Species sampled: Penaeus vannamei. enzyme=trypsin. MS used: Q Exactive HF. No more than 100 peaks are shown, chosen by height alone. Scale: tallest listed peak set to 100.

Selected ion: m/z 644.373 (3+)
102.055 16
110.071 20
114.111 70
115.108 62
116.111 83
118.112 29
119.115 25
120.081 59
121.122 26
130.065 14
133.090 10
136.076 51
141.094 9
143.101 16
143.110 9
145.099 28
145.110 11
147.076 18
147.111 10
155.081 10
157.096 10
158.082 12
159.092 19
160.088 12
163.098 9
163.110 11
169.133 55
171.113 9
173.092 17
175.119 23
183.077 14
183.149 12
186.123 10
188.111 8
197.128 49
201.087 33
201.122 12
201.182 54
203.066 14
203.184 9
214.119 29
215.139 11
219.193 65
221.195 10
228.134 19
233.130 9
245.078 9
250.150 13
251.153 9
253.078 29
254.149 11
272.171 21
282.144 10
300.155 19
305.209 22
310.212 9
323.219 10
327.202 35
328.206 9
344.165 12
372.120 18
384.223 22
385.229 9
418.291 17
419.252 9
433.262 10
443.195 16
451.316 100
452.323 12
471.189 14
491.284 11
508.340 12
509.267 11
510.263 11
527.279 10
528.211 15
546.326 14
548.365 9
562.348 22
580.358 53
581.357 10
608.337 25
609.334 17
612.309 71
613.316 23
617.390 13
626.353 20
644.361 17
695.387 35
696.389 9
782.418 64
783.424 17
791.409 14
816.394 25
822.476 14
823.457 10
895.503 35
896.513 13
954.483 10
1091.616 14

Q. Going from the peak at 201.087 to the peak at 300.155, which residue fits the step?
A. They sit 99.068 apart, and that matches valine (V) (residue mass 99.068).

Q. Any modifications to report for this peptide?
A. Yes, the peptide has an iTRAQ 8-plex tag on K15.

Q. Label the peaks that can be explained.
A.
451.316 → y1
580.358 → y2
695.387 → y3
782.418 → y4
895.503 → y5
1091.616 → y7
201.087 → b2
300.155 → b3
527.279 → b5
626.353 → b6
562.348 → y2-H2O
183.077 → b2-H2O
282.144 → b3-H2O
509.267 → b5-H2O
510.263 → b5-NH3
608.337 → b6-H2O
822.476 → b8-H2O
823.457 → b8-NH3
102.055 → a1
173.092 → a2
310.212 → internal PVL
327.202 → internal VLN
114.111 → reporter
115.108 → reporter
116.111 → reporter
118.112 → reporter
119.115 → reporter
121.122 → reporter
328.206 → internal VLN+i
452.323 → y1+i
581.357 → y2+i
696.389 → y3+i
783.424 → y4+i
896.513 → y5+i

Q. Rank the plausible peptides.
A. EAVLNVLTPVLSDEK[+304.2054] 99%

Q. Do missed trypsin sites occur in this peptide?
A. The peptide contains none.

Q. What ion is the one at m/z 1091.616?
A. The peak at m/z 1091.616 is y7: the last 7 residues (PVLSDEK), charge 1+.

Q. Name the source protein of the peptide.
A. 26S proteasome non-ATPase regulatory subunit 2 (C7M84_001761, A0A3R7N7T1), residues 480 to 494.

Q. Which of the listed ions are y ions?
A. y1, y2, y3, y4, y5 and y7.